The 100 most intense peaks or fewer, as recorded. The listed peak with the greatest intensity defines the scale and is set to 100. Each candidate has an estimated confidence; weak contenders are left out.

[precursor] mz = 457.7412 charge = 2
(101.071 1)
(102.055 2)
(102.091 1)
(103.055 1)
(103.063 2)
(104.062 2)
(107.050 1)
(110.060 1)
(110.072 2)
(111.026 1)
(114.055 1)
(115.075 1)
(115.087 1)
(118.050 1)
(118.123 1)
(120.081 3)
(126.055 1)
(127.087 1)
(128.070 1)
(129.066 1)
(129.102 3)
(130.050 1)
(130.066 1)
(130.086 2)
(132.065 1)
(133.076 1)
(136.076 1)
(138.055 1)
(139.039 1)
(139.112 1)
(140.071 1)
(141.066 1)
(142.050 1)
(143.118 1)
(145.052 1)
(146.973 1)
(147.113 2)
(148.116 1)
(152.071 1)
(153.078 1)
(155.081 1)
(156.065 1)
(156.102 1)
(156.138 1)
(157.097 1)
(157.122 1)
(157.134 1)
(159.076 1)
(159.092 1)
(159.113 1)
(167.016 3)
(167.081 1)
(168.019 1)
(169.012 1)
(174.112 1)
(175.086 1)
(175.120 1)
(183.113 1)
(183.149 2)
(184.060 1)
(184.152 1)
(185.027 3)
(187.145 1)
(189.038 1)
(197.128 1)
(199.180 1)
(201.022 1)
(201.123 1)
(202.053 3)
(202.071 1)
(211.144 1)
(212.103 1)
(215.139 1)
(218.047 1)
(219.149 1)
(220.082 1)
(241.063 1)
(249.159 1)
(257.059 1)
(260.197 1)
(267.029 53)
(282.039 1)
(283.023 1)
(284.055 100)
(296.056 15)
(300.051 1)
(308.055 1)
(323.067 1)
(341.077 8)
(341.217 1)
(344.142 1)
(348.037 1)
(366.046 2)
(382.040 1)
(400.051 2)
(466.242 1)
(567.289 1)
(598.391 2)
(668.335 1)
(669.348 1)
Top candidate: VFTTGFSR (45%)
Explained peaks: [(120.081, "imm(F)"), (175.120, "y_1"), (219.149, "a_2"), (466.242, "y_4"), (567.289, "y_5"), (668.335, "y_6")]

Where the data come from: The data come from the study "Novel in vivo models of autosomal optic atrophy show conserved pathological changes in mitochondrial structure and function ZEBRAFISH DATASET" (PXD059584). The sample was obtained from Danio rerio. Recorded for this sample: material: larval heads. The digestion used trypsin. Instrument used: Q Exactive. Note that fragments of known charge are reported as if singly charged.